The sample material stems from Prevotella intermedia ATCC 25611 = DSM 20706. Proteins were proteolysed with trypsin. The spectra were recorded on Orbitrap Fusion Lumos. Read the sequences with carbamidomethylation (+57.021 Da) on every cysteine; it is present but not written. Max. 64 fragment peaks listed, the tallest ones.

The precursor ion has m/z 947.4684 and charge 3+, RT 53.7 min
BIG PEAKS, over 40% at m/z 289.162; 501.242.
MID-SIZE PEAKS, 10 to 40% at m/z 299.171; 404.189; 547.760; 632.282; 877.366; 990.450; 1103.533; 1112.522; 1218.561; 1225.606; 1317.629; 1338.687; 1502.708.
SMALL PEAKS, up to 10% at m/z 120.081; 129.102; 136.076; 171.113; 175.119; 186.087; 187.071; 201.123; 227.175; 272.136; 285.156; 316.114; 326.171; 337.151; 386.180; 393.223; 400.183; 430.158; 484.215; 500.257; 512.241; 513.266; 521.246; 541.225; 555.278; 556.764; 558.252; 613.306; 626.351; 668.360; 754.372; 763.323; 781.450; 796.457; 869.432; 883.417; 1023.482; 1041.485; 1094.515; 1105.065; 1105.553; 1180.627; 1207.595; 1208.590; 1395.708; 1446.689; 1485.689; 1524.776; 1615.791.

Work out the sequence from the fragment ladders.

The uncharged mass of the precursor at m/z 947.4684 (3+) is 2839.383 Da.

y ladder (C-terminus first), start = water + proton (19.018):
y1 175.119: +156.101 = R
y2 289.162: +114.043 = N
y3 404.189: +115.027 = a mass that would fit D
y4 501.242: +97.053 = P
y5 632.282: +131.040 = M
y6 763.323: +131.041 = M
y7 877.366: +114.043 = N
y8 990.450: +113.084 = L/I
y9 1103.533: +113.083 = L/I
y10 1218.561: +115.028 = D
y11 1317.629: +99.068 = V
y13 1502.708: +185.079 = maybe A + N, or G + Q; order not shown
y14 1615.791: +113.083 = L/I
Final y -> MH+: 1224.60 = unidentified residues

The b ladder begins at 1.007 (a proton) and is read from the N-terminus:
b? 187.071: +186.064 = maybe W, or A + D, or E + G; order not shown
b? 316.114: +129.043 = E
b? 430.158: +114.044 = N
b? 558.252: +128.094 = K
b? 754.372: +196.120 = maybe P + V; order not shown
b? 883.417: +129.045 = E
b? 1041.485: +158.068 = maybe A + S, or G + T; order not shown
b? 1112.522: +71.037 = A
b? 1225.606: +113.084 = L/I
b? 1338.687: +113.081 = L/I
b? 1395.708: +57.021 = G

Given the precursor mass, the b ion at 1395.708 and the y ion at 1317.629 break bonds that are 128.06 apart: Q

Sequence with mass gaps: <186.064>ENK<196.120>E<158.068>ALLGQVDLLNMMP<115.027>NR. Leu and Ile weigh the same, so both are written L.

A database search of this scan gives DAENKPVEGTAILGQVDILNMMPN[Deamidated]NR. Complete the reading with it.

186.064 = DA (calculated 186.064)
196.120 = PV (calculated 196.121)
158.068 = GT (calculated 158.069)
115.027 = N[Deamidated] (calculated 115.027)
The whole peptide comes to 2839.384 Da, against 2839.383 measured.

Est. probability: 98%
Identified fragments: y2 289.162, y4 501.242, b11 1112.522, y10 1218.561, y7 877.366, b12 1225.606, y8 990.450, y13 1502.708, b11-H2O++ 547.760, y11 1317.629, y3 404.189, y5 632.282, b13 1338.687, y9 1103.533, LGQ internal 299.171, y6 763.323, y1 175.119, b10-H2O++ 512.241, GQ internal 186.087, b7 754.372, b5 558.252, b12-NH3 1208.590, b8 883.417, b10++ 521.246, IL internal 227.175, b11-H2O 1094.515, b2 187.071, GQVD internal 400.183, b12++ 613.306, y2-NH3 272.136, b11++ 556.764, y13-NH3 1485.689, b3 316.114, y4-NH3 484.215, b4 430.158, y14 1615.791, b14 1395.708, b5-NH3 541.225, PVEGTA internal 555.278, GQV internal 285.156, PVE internal 326.171, LG internal 171.113, b12-H2O 1207.595, b17++ 869.432, b21++ 1105.065, b10-H2O 1023.482, y3-H2O 386.180, b10 1041.485